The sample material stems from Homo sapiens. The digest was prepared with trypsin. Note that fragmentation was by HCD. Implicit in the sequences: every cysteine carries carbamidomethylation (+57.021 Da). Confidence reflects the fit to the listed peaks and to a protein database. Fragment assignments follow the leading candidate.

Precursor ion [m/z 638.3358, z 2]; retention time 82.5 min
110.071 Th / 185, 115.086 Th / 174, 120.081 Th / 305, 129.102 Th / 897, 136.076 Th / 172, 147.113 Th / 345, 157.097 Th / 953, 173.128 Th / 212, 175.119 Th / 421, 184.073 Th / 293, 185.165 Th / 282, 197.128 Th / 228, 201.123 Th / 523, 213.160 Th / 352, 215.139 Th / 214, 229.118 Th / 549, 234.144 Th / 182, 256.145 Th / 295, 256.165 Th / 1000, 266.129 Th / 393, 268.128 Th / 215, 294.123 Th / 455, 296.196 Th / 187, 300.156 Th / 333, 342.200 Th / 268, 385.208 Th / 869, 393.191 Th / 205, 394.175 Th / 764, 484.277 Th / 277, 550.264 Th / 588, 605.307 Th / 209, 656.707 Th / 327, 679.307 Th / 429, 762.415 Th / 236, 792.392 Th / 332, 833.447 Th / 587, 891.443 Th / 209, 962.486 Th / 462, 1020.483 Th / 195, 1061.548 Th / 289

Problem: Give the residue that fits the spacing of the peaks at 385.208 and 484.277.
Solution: The gap equals 99.069 and corresponds to valine (V), which has a residue mass of 99.068.

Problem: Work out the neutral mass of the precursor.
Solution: The expression (m/z − 1.00728) × 2 evaluates to 1274.657 Da.

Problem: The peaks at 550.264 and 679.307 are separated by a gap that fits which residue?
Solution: The gap amounts to 129.043; the matching residue is glutamate (E) at residue mass 129.043.

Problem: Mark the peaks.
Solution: 256.165 (b2); 157.097 (b1); 129.102 (a1); 385.208 (b3); 394.175 (y3); 550.264 (y5); 229.118 (int VE); 201.123 (int VE-CO); 679.307 (y6); 213.160 (int VL); 147.113 (y1); 300.156 (int LEG); 792.392 (y7); 185.165 (int VL-CO); 484.277 (b4); 342.200 (int EVL); 234.144 (y2)

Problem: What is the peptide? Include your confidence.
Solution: [+43.0058]-LVEVLEGVCSK
Reliability: 0.99
Runners-up: none

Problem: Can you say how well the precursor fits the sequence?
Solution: Compared with the calculated m/z (638.3343), the error amounts to +2.4 ppm.

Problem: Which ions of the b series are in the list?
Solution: b1, b2, b3 and b4.

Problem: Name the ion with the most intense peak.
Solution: m/z 256.165 = b2; the first 2 residues (LV), charge 1+.

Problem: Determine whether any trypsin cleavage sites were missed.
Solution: It has none.